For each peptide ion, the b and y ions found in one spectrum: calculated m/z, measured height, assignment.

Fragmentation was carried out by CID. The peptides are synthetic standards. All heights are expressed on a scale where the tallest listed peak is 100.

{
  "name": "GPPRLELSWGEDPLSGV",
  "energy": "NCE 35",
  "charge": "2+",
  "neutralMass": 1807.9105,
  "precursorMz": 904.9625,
  "productMz": [252.1343,262.1397,375.2238,408.2354,472.2766,518.7823,521.3195,547.2931,587.3035,611.8144,650.3621,669.3279,716.3461,717.8542,763.4461,773.3676,774.3963,779.3990,817.9123,827.9254,846.4230,850.4781,876.4518,959.4469,1036.5575,1046.4789,1093.5789,1159.5630,1222.6215,1288.6056,1337.6484,1401.6897,1434.7012,1547.7853,1557.7908,1634.8173,1654.8435],
  "relInt": [1,1,1,2,49,1,3,1,13,2,25,5,5,4,46,27,45,1,57,4,27,27,19,25,52,27,10,9,34,2,100,2,2,4,1,1,3],
  "ann": ["b3","y3","y4","b4","y5","b9++","b5","b10++","y6","b11++","b6","b12++","y7","b13++","b7","y8","b14++","y14++","b15++","y15++","b16++","b8","y16++","y9","b9","y10","b10","y11","b11","y12","b12","y13","b13","b14","y14","b15","y15"]
}

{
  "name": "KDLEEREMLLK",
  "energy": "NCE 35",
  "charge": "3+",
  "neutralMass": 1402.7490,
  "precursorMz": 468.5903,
  "productMz": [147.1128,187.1441,244.1292,260.1969,308.1529,317.1856,357.2133,373.2809,395.2362,450.7247,459.7575,486.2558,504.3214,516.2449,524.2788,572.7870,580.8208,615.2985,629.3290,633.3640,638.3343,771.3995,789.4651,900.4421,918.5077,1031.4827,1047.5503,1144.5667],
  "relInt": [5,1,3,2,1,3,1,2,6,12,72,8,2,3,4,18,41,11,41,3,100,1,1,1,1,1,1,1],
  "ann": ["y1","y3++","b2","y2","b5++","y5++","b3","y3","y6++","b7++","y7++","b4","y4","b8++","y8++","b9++","y9++","b5","b10++","y5","y10++","b6","y6","b7","y7","b8","y8","b9"]
}

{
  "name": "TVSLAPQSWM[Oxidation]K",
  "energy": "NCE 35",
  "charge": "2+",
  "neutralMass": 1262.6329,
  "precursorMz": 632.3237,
  "productMz": [201.1234,288.1554,294.1482,348.1627,396.6891,401.2395,432.2076,472.2766,480.2275,488.7497,532.2657,567.2595,569.3293,581.7999,695.3181,697.3879,784.4199,792.3709,863.4080,970.4993,976.4921,1063.5240,1117.5347],
  "relInt": [4,4,1,1,3,4,4,20,3,1,47,5,1,1,1,3,2,100,31,1,6,34,4],
  "ann": ["b2","b3","y2","y5++","y6++","b4","y7++","b5","y3","y8++","y9++","y4","b6","y10++","y5","b7","b8","y6","y7","b9","y8","y9","b10"]
}

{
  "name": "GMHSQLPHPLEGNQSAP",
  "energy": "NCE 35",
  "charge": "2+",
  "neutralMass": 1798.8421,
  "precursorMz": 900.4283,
  "productMz": [274.1397,326.1281,402.1983,413.1602,444.7109,493.2373,516.2413,541.2188,549.7793,573.2627,614.3006,630.3226,654.3028,694.3519,699.8328,702.3053,737.8679,751.3556,763.8621,806.3973,807.3781,815.3893,842.8967,871.9176,888.4145,912.4421,985.4672,1049.5011,1098.5513,1146.5538,1227.5939,1259.6378,1284.6154,1387.6964,1398.6583,1474.7285,1526.7169,1613.7489],
  "relInt": [1,1,1,1,1,1,1,2,1,1,1,1,7,1,1,1,1,1,9,6,12,1,100,1,9,4,1,1,3,9,5,4,1,1,2,3,1,1],
  "ann": ["y3","b3","y4","b4","b8++","b9++","y5","b5","b10++","y6","b11++","y12++","b6","y13++","b13++","y7","y14++","b7","b14++","y15++","b15++","y8","b16++","y16++","b8","y9","b9","y10","b10","y11","b11","y12","b12","y13","b13","y14","b14","b15"]
}

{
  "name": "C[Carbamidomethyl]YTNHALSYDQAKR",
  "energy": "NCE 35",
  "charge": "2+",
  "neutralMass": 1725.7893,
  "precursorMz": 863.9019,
  "productMz": [303.2139,324.1013,374.2510,425.1489,430.6896,434.2196,490.7616,502.3096,526.2802,539.1918,594.8096,613.2507,617.3365,651.8311,676.2508,677.2800,702.3549,712.7986,747.2879,780.3999,783.8866,867.4319,947.4040,980.5160,1051.5531,1110.4673,1188.6119,1225.4943,1302.6549,1353.5529,1403.7026,1424.5900,1552.6849],
  "relInt": [3,9,6,6,2,2,4,85,5,9,7,4,19,21,38,10,49,5,60,39,11,29,11,89,100,10,39,78,14,7,14,6,22],
  "ann": ["y2","b2","y3","b3","b7++","y7++","y8++","y4","y9++","b4","y10++","b10++","y5","y11++","b5","b11++","y12++","b12++","b6","y6","y13++","y7","b8","y8","y9","b9","y10","b10","y11","b11","y12","b12","b13"]
}

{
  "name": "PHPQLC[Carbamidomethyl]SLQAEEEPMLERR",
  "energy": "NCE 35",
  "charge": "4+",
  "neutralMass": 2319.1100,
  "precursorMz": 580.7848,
  "productMz": [166.1137,166.5895,175.1190,191.7871,235.1190,235.4673,287.1608,287.1770,331.2201,332.1717,353.8466,367.1761,396.8608,401.2236,410.6922,420.5398,460.2303,460.2627,463.2260,465.7449,467.2342,530.2662,531.2635,566.7820,573.3143,573.3467,594.7875,620.9696,630.3061,631.3033,663.6558,694.3354,695.8246,704.3872,733.3450,741.6930,750.8774,760.3459,794.3934,801.4399,820.3770,874.3925,874.4088,930.4825,930.9346,930.9507,933.4611,1043.5065,1059.5251,1061.5197,1073.5065,1132.5568,1261.5994],
  "relInt": [1,1,1,1,5,5,3,3,2,1,3,8,1,13,8,4,5,5,11,6,25,15,27,22,9,9,32,4,85,24,1,100,39,1,10,3,19,3,25,1,11,6,6,1,1,1,7,1,1,1,1,1,1],
  "ann": ["y2++","b3++","y1","y4+++","b2","y5+++","b5++","y4++","y2","b3","y8+++","b6++","y9+++","y6++","b7++","y10+++","b4","y3","y11+++","y7++","b8++","y8++","b9++","b10++","b5","y4","y9++","y15+++","y10++","b11++","y16+++","y11++","b12++","y5","b6","y18+++","y12++","b13++","y13++","y6","b7","b15++","y14++","y7","b16++","y15++","b8","y17++","y8","b9","b18++","b10","b11"]
}

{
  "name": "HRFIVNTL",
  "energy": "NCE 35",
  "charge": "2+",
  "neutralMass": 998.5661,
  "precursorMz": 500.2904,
  "productMz": [233.1496,294.1673,327.1977,347.1925,384.2192,431.7609,434.7430,441.2357,446.2609,554.3198,559.3450,653.3882,706.4134,767.4311,862.5145,868.4788],
  "relInt": [9,7,4,5,30,1,100,1,4,26,1,29,3,19,2,3],
  "ann": ["y2","b2","b5++","y3","b6++","y7++","b7++","b3","y4","b4","y5","b5","y6","b6","y7","b7"]
}

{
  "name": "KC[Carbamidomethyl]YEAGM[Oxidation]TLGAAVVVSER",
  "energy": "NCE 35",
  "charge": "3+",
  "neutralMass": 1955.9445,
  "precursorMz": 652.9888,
  "productMz": [226.6017,289.1329,291.1230,295.1689,304.1616,355.1523,380.2216,391.1936,428.6700,444.2509,452.1962,479.1939,490.2620,500.7929,535.7359,551.3168,564.2466,581.2388,589.3304,599.7652,635.2838,684.8179,688.3988,709.2974,734.3522,753.3851,759.4359,783.8864,827.4024,830.4730,856.3328,887.4945,891.9237,914.9320,957.3805,1000.5786,1070.4645,1101.6262,1127.4860,1198.5231,1269.5602,1368.6287],
  "relInt": [1,2,2,1,20,2,2,43,1,3,3,5,43,6,20,6,12,3,61,26,100,50,40,2,54,3,23,54,42,8,6,34,8,7,4,2,3,2,1,1,1,1],
  "ann": ["b3++","b2","b4++","y5++","y2","b6++","y7++","y3","b7++","y9++","b3","b8++","y4","y10++","b9++","y11++","b10++","b4","y5","b11++","b12++","b13++","y6","b6","b14++","y15++","y7","b15++","b16++","y8","b7","y9","b17++","y17++","b8","y10","b9","y11","b10","b11","b12","b13"]
}